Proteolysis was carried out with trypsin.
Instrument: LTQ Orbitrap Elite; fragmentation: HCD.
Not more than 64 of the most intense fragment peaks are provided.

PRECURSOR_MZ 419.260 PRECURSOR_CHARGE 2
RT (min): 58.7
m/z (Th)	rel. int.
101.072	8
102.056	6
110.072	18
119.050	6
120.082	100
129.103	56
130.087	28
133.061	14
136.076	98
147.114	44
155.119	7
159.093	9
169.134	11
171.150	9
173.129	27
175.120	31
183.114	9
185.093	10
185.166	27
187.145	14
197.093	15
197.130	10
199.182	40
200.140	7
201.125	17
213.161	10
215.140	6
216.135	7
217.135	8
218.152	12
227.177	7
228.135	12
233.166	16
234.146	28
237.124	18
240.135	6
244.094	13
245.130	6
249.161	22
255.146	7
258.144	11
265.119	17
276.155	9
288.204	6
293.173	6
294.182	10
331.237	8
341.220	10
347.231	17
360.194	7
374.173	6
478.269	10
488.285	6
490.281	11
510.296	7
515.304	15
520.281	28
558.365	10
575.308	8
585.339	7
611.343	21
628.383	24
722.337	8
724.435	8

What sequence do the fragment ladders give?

The uncharged mass of the precursor at m/z 419.260 (2+) is 836.505 Da.

The y ladder begins at 19.018 (water plus a proton) and is read from the C-terminus:
y1 147.114: +128.096 = K
y2 234.146: +87.032 = S
y3 347.231: +113.085 = L/I
y4 510.296: +163.065 = Y
y5 611.343: +101.047 = T
y6 724.435: +113.092 = L/I
From the last y ion to the intact peptide (MH+): 113.08 = L/I

Match: LLTYLSK, calculated mass 836.501 Da. The masses do not tell L from I, so that choice is not read from the ladders.

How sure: firm, 99%
What each peak is: [(147.114, "y(1)"), (234.146, "y(2)"), (347.231, "y(3)"), (510.296, "y(4)"), (611.343, "y(5)"), (724.435, "y(6)"), (227.177, "b(2)"), (129.103, "y(1)-H2O"), (130.087, "y(1)-NH3"), (216.135, "y(2)-H2O"), (199.182, "a(2)"), (136.076, "immonium Y")]